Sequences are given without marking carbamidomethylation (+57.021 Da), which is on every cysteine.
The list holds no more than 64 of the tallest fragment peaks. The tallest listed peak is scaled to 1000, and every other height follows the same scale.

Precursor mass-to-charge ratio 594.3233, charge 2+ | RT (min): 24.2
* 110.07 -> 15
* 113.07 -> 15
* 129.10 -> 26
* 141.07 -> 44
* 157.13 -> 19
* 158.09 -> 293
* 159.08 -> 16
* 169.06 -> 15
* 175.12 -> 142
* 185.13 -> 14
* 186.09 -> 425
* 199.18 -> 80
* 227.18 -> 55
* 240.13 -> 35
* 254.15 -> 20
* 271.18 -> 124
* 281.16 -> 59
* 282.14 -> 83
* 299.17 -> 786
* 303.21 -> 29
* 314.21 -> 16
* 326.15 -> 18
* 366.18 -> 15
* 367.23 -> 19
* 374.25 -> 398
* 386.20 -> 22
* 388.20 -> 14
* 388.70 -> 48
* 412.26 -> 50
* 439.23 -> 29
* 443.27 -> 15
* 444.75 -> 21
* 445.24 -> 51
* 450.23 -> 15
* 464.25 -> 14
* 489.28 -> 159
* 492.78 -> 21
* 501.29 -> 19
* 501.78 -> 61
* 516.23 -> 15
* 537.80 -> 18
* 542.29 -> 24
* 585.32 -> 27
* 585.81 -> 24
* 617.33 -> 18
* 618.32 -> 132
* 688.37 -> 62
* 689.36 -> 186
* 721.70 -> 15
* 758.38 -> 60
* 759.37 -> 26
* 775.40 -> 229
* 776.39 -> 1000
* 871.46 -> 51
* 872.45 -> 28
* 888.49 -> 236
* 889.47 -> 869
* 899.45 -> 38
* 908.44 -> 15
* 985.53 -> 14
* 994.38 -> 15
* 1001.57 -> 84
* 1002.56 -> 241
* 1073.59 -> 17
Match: NALLSAEN(deam)AKR, 99%
Modifications: deamidation on N8
Molecular formula: C49H86N16O18
Explained intensity: 84%
Order not fixed by the main ion series: none
Peak labels: {"141.07": "int. SA-H2O", "157.13": "int. AL-CO", "158.09": "a2", "159.08": "int. SA", "169.06": "b2-NH3", "175.12": "y1", "185.13": "int. AL", "186.09": "b2", "199.18": "int. LL-CO", "227.18": "int. LL", "271.18": "a3", "281.16": "b3-H2O", "282.14": "b3-NH3", "299.17": "b3", "303.21": "y2", "314.21": "int. LLS", "374.25": "y3", "388.70": "y7 2+", "412.26": "b4", "445.24": "y8 2+", "489.28": "y4", "492.78": "y9-H2O 2+", "501.78": "y9 2+", "585.32": "precursor-H2O 2+", "585.81": "precursor-NH3 2+", "618.32": "y5", "689.36": "y6", "758.38": "y7-H2O", "759.37": "y7-NH3", "776.39": "y7", "871.46": "y8-H2O", "872.45": "y8-NH3", "889.47": "y8", "985.53": "y9-NH3", "1002.56": "y9", "1073.59": "y10"}

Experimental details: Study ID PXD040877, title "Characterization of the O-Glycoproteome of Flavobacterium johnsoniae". Taxon: Flavobacterium johnsoniae UW101. Sample details: strain: UW101; extract: SDS-PAGE gel bands, trypsin digest. The proteins underwent trypsin digestion. Mass spectrometer: Orbitrap Fusion Lumos.